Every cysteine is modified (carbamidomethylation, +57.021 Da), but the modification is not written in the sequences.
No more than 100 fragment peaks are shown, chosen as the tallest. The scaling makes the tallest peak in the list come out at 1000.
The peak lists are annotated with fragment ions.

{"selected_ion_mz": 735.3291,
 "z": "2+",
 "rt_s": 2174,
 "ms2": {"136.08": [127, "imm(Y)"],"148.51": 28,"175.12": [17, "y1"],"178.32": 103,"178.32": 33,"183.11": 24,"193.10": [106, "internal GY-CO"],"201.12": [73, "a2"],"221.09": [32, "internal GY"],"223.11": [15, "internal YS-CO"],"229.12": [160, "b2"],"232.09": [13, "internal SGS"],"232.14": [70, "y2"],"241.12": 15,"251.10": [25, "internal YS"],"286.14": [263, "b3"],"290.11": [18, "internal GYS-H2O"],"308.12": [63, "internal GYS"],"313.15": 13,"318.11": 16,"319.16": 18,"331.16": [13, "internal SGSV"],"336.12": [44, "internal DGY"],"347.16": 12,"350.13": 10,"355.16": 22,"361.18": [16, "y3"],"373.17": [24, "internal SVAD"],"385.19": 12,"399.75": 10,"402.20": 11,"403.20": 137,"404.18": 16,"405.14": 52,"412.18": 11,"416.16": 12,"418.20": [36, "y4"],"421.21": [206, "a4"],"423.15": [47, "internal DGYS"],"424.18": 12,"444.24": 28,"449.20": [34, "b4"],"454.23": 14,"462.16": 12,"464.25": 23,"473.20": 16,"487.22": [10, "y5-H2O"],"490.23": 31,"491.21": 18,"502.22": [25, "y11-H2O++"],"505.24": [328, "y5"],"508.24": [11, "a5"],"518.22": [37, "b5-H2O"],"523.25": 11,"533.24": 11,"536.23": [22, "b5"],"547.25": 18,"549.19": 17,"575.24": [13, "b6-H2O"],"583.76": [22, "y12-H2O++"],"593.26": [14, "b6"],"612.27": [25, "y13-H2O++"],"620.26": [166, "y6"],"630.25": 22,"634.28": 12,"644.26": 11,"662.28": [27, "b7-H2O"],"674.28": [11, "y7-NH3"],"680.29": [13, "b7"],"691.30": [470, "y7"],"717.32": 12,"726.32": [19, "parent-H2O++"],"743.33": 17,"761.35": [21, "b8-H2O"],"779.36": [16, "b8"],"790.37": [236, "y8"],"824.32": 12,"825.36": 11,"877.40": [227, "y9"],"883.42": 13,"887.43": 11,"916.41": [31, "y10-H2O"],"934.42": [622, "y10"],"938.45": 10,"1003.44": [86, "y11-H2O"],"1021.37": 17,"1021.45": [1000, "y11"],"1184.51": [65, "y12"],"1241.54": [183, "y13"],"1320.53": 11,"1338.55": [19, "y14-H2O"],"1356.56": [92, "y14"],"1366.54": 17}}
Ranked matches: {"LDGYSGSVADSGEGR": "secure"}
Precursor mass error: +0.4 ppm; Matched intensity: 85%; Bonds covered: 14 of 14; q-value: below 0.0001; Observed mass: 1468.644 Da

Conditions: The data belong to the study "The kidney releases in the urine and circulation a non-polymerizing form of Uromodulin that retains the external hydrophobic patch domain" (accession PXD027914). Conditions of this sample: organism: Homo sapiens; method: Orbitrap Fusion Lumos, trypsin digest, EThcD. Proteins were subjected to digestion with trypsin. Fragmented by HCD.